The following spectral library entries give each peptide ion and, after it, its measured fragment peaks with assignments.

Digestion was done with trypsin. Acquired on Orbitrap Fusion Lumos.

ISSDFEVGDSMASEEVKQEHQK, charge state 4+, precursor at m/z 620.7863
102.055(3) E immonium
104.053(5) M immonium
120.080(8) F immonium
129.102(5) y1-H2O
136.076(4)
147.113(2) y1
157.134(5)
178.191(7)
185.129(6)
187.144(86)
191.085(4)
199.180(3)
201.123(3) b2
215.139(57)
235.107(3)
244.167(3)
257.162(2) y2-H2O
258.145(5) y2-NH3
260.087(3) GDS internal
275.168(3) y2
277.118(6)
328.222(15)
350.135(3) SDF internal
392.143(4) DFE internal
399.259(4)
409.170(3)
412.230(3) y3
437.168(4) SSDF internal
450.216(6)
465.233(3)
514.228(3)
548.199(8)
550.247(2) b5
565.252(9)
566.210(5)
577.790(3) y9^2
651.319(3) y5-H2O
652.310(3) y5-NH3
661.288(2) b6-H2O
662.284(3)
669.334(5) y5
679.294(9) b6
680.277(16)
698.995(3)
722.358(9) y12^2
797.438(4) y6
823.373(8) y14^2
842.888(5) y15-H2O^2
843.337(54)
843.873(3)
850.362(2)
868.374(3)
896.504(3) y7
897.489(3)
901.416(5) y16^2
901.929(5)
914.372(100)
981.439(3)
1025.545(3) y8
1027.455(93)
1241.612(6) y10
1312.650(33) y11
1530.714(19) y13
1702.758(50) y15
Probability: 0.99

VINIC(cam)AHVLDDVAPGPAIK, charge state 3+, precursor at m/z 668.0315
129.102(17) y1-H2O
130.086(9) y1-NH3
136.075(13)
147.113(22) y1
165.069(13)
185.165(79) a2
199.107(70)
200.139(16)
213.159(23) b2
218.150(38)
227.102(74)
228.134(12)
260.196(8) y2
262.118(8)
276.100(17)
277.154(9)
291.685(7) y6^2
300.154(8)
323.171(21) APGP internal
327.201(13) b3
330.128(11) DDV internal
333.176(24)
356.145(55)
389.185(15)
409.184(8)
415.181(9)
427.181(40)
428.290(12) y4
436.255(13) PGPAI internal
446.261(31)
478.247(10)
485.309(10) y5
561.286(18)
562.245(23)
582.360(100) y6
590.242(20)
596.261(17)
632.324(58)
653.396(30) y7
695.327(19)
704.425(9)
745.407(51)
752.464(9) y8
808.407(17) b7
833.456(15)
867.486(10) y9
908.471(52)
946.547(27)
979.507(41)
982.520(14) y10
1038.463(21)
1059.624(19)
1095.603(36) y11
1108.550(60)
1137.523(13)
1194.664(14) y12
1208.563(25)
1237.590(37)
1250.608(12) b11
1299.680(8)
1331.724(20) y13
1562.802(19) y15
1675.876(12) y16
1789.921(49) y17
Probability: 0.99

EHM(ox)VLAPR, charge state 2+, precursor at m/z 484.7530
110.071(34) H immonium
112.087(5) R-NH3 immonium
115.086(9)
127.915(6)
129.102(11)
130.086(7)
147.113(11)
175.118(12) y1
221.102(43)
239.112(10) a2
249.097(63) b2-H2O
255.145(12) y2-NH3
267.108(46) b2
272.172(22) y2
312.203(11)
312.674(6)
332.138(11)
343.209(33) y3
350.148(8) b3-CH4SO
350.264(7)
388.231(23)
393.224(9)
396.132(25) b3-H2O
397.221(9)
443.749(27)
448.233(10)
456.295(38) y4
495.198(13) b4-H2O
555.362(72) y5
638.396(100) y6-CH4SO
702.398(41) y6
832.446(11)
839.458(31) y7
Probability: 0.99